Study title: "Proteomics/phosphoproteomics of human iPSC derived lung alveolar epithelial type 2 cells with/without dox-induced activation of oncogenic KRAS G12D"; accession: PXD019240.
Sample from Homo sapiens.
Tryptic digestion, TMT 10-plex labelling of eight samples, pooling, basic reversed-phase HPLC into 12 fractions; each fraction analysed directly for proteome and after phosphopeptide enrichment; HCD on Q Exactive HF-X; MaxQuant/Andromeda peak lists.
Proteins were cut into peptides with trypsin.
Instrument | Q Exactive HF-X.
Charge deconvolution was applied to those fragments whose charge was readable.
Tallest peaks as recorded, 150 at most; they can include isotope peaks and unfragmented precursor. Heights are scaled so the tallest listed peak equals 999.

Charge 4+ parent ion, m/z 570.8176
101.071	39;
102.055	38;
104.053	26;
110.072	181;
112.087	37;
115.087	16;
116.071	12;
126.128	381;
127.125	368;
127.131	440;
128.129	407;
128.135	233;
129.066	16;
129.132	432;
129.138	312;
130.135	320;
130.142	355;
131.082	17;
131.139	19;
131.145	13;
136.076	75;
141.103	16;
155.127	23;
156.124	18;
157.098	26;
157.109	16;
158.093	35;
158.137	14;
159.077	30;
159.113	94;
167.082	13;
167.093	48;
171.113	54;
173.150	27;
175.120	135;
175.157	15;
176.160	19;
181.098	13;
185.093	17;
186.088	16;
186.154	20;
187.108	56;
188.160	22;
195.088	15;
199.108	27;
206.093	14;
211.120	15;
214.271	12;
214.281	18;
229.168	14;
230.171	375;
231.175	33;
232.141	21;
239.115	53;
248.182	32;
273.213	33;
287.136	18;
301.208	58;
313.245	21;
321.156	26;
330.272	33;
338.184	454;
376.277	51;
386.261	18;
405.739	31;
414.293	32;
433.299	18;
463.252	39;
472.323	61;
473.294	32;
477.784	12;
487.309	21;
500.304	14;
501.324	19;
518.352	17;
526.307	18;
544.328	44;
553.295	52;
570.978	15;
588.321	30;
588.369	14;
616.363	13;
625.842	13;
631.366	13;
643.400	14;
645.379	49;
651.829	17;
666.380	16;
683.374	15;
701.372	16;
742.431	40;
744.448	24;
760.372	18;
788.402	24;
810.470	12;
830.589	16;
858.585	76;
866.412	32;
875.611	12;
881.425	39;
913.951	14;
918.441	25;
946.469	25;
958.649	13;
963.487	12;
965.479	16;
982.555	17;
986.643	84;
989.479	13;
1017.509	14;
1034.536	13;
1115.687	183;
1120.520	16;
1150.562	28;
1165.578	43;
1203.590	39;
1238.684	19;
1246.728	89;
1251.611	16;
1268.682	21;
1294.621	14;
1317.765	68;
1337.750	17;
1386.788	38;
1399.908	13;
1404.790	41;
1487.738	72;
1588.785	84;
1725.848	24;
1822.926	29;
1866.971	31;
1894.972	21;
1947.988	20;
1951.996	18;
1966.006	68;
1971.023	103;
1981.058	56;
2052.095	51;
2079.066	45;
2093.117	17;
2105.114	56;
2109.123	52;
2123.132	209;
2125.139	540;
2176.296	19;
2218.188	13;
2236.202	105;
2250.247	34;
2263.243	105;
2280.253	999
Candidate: [+229.1629]-ALSK[+229.1629]QEMASASSSQR[+28.0313]GR
Confidence: 85%
Other possibilities: other [15%]
Molecular formula: C88[13C]8H168N28[15N]2O31S | Precursor mass error: -0.4 ppm | Matched intensity: 58% | Cleavages seen: 13 of 16 | Stretches of unproven order: A10-S12, Q14-R15
Explained peaks: 175.120 y1, 232.141 y2, 544.328 y4, 631.366 y5, 1034.536 y10, 1165.578 y11, 1294.621 y12, 1866.971 y15, 301.208 b1, 414.293 b2, 501.324 b3, 858.585 b4, 986.643 b5, 1115.687 b6, 1246.728 b7, 1317.765 b8, 1404.790 b9, 157.109 y1-18, 158.093 y1-17, 701.372 y6-17, 788.402 y7-17, 946.469 y9-17, 1017.509 y10-17, 1386.788 b9-18, 273.213 a1, 830.589 a4, 958.649 a5, 2280.253 p, 101.071 immonium Q, 102.055 immonium E, 104.053 immonium M, 112.087 immonium R-17, 230.171 tag ion, 126.128 reporter ion, 127.125 reporter ion, 127.131 reporter ion, 128.129 reporter ion, 128.135 reporter ion, 129.132 reporter ion, 129.138 reporter ion, 130.135 reporter ion, 130.142 reporter ion, 131.139 reporter ion, 131.145 reporter ion, 231.175 tag ion M+1